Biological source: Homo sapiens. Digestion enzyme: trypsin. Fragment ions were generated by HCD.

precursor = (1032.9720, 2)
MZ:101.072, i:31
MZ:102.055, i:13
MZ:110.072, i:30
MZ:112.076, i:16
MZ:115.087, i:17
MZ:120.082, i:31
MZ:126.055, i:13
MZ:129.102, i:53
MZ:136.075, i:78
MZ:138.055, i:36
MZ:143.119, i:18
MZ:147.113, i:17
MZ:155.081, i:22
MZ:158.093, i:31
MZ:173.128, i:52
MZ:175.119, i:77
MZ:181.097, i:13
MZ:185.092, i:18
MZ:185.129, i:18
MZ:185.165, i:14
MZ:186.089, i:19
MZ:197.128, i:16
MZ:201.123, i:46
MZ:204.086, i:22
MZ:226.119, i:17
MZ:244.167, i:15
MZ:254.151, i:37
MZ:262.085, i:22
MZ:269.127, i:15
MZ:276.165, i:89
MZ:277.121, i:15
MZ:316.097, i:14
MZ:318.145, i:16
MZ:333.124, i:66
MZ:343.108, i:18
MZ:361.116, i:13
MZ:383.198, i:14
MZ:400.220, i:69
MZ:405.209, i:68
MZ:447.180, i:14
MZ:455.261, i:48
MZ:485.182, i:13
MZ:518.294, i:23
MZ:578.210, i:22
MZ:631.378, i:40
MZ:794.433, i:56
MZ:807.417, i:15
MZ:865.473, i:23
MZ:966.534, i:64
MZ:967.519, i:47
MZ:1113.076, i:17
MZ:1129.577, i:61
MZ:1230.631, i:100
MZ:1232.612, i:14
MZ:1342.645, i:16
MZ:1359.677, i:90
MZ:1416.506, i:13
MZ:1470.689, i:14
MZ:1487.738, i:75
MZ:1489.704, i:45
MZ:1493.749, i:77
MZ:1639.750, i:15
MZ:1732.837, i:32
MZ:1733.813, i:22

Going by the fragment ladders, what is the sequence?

The precursor m/z of 1032.9720 at charge 2+ translates to a neutral mass of 2063.929 Da.

y fragments, read from the C-terminus, starting with one water and one proton (19.018):
y1 175.119: +156.101 = R
y2 276.165: +101.046 = T
y3 405.209: +129.044 = E
y4 518.294: +113.085 = L/I
y5 631.378: +113.084 = L/I
y6 794.433: +163.055 = Y
y7 865.473: +71.040 = A
y8 966.534: +101.061 = T
y10 1230.631: +264.097 = a gap consistent with T + Y
y11 1359.677: +129.046 = E
y12 1487.738: +128.061 = Q
y14 1732.837: +245.099 = a gap consistent with M + N
The whole peptide (MH+) lies 332.10 above the last y ion, matching a gap that this step does not resolve

b series from the N-terminal end, starting value H+ (1.007):
b2 186.089: +185.082 = a gap consistent with A + N, or G + Q
b3 333.124: +147.035 = M(+15.99)
b5 578.210: +245.086 = a gap consistent with M + N

So far the sequence reads [185.082]M(ox)[245.086]QE[264.097]TAYLLETR, with masses in place of the unread parts. Each L may be isoleucine.

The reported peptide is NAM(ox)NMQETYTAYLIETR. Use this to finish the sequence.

- NA: calculated 185.080, observed 185.082
- NM: calculated 245.083, observed 245.086
- TY: calculated 264.111, observed 264.097
Whole peptide: calculated 2063.929 Da, measured 2063.929.

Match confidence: 0.99
Peak assignments: {"y1 +R": 175.119, "y2 +T": 276.165, "y3 +E": 405.209, "y4 +I": 518.294, "y5 +L": 631.378, "y6 +Y": 794.433, "y7 +A": 865.473, "y8 +T": 966.534, "y9 +Y": 1129.577, "y10 +T": 1230.631, "y11 +E": 1359.677, "y12 +Q": 1487.738, "y14 +NM": 1732.837, "b2 +NA": 186.089, "b3 +M(ox)": 333.124, "b5 +NM": 578.210, "y11-NH3": 1342.645, "y12-NH3": 1470.689, "b3-CH4SO": 269.127, "b3-NH3": 316.097, "a2": 158.093, "internal M(ox)N": 262.085, "imm(Q)": 101.072, "imm(E)": 102.055, "imm(Y)": 136.075}